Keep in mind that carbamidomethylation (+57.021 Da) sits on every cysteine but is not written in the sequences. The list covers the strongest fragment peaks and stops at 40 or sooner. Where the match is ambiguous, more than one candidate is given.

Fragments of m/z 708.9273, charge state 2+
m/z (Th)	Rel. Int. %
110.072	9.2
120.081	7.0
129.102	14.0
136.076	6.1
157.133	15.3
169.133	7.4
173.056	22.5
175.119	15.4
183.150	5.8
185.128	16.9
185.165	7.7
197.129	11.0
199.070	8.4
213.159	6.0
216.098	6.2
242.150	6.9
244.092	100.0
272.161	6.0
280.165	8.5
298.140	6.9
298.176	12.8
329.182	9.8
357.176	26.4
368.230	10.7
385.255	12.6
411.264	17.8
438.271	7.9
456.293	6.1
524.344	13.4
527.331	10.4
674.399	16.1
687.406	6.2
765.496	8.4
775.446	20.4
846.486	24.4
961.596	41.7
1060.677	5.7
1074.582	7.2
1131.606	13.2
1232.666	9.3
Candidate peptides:
1) DGALVPVTLLYKK (prob. 99%)
Precursor mass error: +0.9 ppm
Explained intensity: 55%
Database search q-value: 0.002
Neutral mass: 1415.840 Da
Peptide ends: one end was not made by the enzyme
Residues the ladder does not order: D1-G2, P6-V7, T8-L10, Y11-K13
Assignments:
129.10,y_1-18
136.08,imm. Y
173.06,b_2
216.10,a_3
242.15,GAL internal
244.09,b_3
280.17,PVT-18 internal
298.18,PVT internal
329.18,a_4
357.18,b_4
411.26,PVTL internal
438.27,y_3
524.34,PVTLL internal
687.41,PVTLLY internal
765.50,y_6
961.60,y_8
1060.68,y_9

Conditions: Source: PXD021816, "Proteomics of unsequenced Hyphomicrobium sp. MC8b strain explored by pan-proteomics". Sample from Hyphomicrobium sp. MC8b. Digest: trypsin. These spectra were measured on Q Exactive HF.